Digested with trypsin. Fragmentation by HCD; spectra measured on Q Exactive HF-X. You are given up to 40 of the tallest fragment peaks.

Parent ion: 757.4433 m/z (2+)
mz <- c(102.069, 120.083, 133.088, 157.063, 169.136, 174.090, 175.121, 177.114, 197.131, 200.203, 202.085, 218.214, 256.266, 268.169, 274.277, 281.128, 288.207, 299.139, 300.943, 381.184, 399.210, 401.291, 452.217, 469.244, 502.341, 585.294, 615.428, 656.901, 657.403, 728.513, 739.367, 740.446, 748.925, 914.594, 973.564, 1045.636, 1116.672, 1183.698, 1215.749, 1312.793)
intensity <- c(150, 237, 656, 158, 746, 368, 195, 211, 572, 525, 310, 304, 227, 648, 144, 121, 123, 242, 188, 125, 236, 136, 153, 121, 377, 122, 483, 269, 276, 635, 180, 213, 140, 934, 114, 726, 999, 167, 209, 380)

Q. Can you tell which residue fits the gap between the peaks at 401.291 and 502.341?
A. The residue matching the gap of 101.050 is threonine (T), residue mass 101.048.

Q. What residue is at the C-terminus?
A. It is arginine (R).

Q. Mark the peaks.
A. y(1) at 175.121, y(2) at 288.207, y(3) at 401.291, y(4) at 502.341, y(5) at 615.428, y(6) at 728.513, y(7) at 914.594, y(8) at 1045.636, y(9) at 1116.672, y(10) at 1215.749, y(11) at 1312.793, y(11)++ at 656.901, b(2) at 202.085, b(3) at 299.139, b(5) at 469.244, b(3)-H2O at 281.128, b(4)-NH3 at 381.184, b(5)-NH3 at 452.217, a(2) at 174.090, precursor-NH3++ at 748.925, int PV-CO at 169.136, int PV at 197.131, int PVA at 268.169, int PVAM at 399.210, int PVAMW at 585.294, y(11)++ M+1 at 657.403

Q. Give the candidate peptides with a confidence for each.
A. NSPVAMWILTILR (99%)

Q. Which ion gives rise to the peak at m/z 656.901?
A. Ion y(11)++ is the peak at m/z 656.901: the last 11 residues (PVAMWILTILR), charge 2+.

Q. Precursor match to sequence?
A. Calculated m/z: 757.4316; error: +15.4 ppm.